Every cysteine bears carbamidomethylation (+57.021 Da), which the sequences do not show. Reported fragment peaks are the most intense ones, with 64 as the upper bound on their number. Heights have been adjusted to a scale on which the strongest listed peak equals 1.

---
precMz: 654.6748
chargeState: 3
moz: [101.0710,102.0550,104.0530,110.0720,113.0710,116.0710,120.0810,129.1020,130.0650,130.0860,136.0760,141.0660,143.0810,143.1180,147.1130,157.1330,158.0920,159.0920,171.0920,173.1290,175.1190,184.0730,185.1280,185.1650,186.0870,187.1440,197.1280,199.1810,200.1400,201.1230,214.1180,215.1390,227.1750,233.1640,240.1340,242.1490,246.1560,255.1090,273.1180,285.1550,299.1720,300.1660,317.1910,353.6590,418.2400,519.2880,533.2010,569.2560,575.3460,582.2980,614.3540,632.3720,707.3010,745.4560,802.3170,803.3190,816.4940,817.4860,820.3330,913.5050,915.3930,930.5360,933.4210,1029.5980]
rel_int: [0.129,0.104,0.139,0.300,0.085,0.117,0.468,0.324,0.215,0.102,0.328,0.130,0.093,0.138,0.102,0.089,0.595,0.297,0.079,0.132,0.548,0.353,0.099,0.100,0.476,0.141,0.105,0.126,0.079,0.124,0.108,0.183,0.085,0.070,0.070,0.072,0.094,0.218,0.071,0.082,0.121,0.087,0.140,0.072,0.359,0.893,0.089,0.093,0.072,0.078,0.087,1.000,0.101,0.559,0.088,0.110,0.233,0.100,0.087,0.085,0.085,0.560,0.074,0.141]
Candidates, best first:
#1 NASMEWTLVNALLTTAAR (99%)
Chemical formula: C85H140N24O27S
Organism: Neurospora crassa
Order not shown by the fragments: N1-A2, M4-E5, W6-T7
Peak annotations: 175.1190 (y1); 246.1560 (y2); 317.1910 (y3); 418.2400 (y4); 519.2880 (y5); 632.3720 (y6); 745.4560 (y7); 816.4940 (y8); 930.5360 (y9); 1029.5980 (y10); 186.0870 (b2); 273.1180 (b3); 533.2010 (b5); 820.3330 (b7); 933.4210 (b8); 300.1660 (y3-NH3); 913.5050 (y9-NH3); 255.1090 (b3-H2O); 802.3170 (b7-H2O); 158.0920 (a2); 143.0810 (int AA); 157.1330 (int AL-CO); 185.1280 (int AL); 187.1440 (int TL-CO); 197.1280 (int TL-H2O); 199.1810 (int LL-CO); 214.1180 (int VN); 215.1390 (int TL); 227.1750 (int LL); 285.1550 (int VNA); 299.1720 (int NAL); 102.0550 (immonium E); 104.0530 (immonium M); 159.0920 (immonium W)

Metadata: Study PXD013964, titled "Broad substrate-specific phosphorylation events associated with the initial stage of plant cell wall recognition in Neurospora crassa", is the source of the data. The sample derives from Neurospora crassa. Sample details: strain: FGSC 2489; genotype: wild type; medium: Vogel's salts, pre-grown on 2% sucrose; treatment: glucomannodextrins; dose: 2 mM; time: 2 minute. The proteins were cleaved with trypsin. Acquisition instrument: Q Exactive.